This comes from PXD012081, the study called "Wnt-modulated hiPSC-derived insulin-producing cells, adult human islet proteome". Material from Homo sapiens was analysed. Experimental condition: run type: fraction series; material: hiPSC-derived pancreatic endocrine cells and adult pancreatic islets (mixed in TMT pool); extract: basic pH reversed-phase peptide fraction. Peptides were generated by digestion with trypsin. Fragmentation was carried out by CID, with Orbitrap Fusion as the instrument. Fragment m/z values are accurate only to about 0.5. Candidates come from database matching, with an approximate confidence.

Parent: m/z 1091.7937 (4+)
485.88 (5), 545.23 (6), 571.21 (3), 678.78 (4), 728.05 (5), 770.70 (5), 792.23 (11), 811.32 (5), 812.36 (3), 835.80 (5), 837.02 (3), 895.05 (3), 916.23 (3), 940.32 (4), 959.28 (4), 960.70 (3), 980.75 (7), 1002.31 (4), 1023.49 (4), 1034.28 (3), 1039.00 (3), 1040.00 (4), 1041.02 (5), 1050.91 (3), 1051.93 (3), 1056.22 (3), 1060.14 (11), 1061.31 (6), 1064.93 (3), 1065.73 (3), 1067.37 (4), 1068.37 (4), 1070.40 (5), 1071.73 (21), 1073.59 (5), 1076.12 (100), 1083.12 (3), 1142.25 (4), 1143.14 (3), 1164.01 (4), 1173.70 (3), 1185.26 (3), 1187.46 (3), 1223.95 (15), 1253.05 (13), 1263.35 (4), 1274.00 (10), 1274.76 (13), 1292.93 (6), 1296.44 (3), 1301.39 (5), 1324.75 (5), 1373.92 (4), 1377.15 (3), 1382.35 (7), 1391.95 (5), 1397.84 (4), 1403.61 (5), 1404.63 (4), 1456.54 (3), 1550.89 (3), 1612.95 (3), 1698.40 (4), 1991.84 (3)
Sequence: (+229.16)-GEEPRGDEQQVESM(+15.99)TPK(+229.16)PVLQEENNQESFIAFAR
Confidence: 99%
Modifications: a TMT 6/10/11-plex tag on the N-terminus, oxidation on M14 and a TMT 6/10/11-plex tag on K17
Formula: C181[13C]8H297N49[15N]2O65S
Theoretical neutral mass: 4363.1432 Da
Mass error: +0.6 ppm
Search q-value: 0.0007
Organism: Homo sapiens
Explained peaks: 485.88 [b(7)++] | 545.23 [b(3)+] | 728.05 [b(11)++] | 811.32 [y(7)+] | 812.36 [y(7)+ isotope] | 1223.95 [y(19)++] | 1274.00 [y(20)++ or y(31)+++] | 1991.84 [y(17)+]